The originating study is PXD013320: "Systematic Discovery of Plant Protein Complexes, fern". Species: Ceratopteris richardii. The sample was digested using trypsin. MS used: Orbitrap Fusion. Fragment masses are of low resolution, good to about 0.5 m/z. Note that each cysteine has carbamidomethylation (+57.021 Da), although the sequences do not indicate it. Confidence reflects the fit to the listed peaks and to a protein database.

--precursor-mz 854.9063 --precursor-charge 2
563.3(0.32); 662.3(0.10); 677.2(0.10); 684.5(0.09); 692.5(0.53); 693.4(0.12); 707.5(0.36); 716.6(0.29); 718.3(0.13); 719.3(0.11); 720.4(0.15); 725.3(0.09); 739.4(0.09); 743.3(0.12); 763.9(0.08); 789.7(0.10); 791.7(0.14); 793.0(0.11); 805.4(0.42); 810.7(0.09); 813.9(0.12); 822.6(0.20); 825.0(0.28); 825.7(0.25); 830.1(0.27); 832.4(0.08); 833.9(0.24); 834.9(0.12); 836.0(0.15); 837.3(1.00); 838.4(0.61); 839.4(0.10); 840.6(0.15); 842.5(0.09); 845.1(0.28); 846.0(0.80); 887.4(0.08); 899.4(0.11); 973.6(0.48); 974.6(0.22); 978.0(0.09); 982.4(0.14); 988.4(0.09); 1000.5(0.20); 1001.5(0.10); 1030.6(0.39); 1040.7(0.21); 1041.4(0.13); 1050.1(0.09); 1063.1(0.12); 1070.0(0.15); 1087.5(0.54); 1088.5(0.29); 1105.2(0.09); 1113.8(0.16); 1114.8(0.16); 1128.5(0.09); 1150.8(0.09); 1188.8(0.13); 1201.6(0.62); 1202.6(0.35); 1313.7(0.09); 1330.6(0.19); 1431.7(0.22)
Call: YNTENGGPALESLTDK
Probability correct: 99%
Modifications: none
Theoretical neutral mass: 1707.7952 Da
Precursor error: +1.7 ppm
Share of listed intensity explained: 46%
Backbone bonds with an ion: 9 of 15
Precursor neutral mass: 1707.798 Da
Residues whose order the peaks leave open: Y1-N2, P8-A9, S12-K16
Peak labels: 846.0 [precursor-H2O^2+]; 1201.6 [y12]; 1087.5 [y11]; 692.5 [y6]; 973.6 [y9]; 805.4 [y7]; 1030.6 [y10]; 1202.6 [y12 isotope]; 563.3 [y5]; 716.6 [y14^2+]; 1088.5 [y11 isotope]; 974.6 [y9 isotope]; 1431.7 [y14]; 1000.5 [b10-NH3]; 1330.6 [y13]; 718.3 [b7-H2O]; 693.4 [y6 isotope]; 1001.5 [b10-NH3 isotope]; 1128.5 [b11-H2O]; 1313.7 [y13-NH3]; 887.4 [b9-NH3]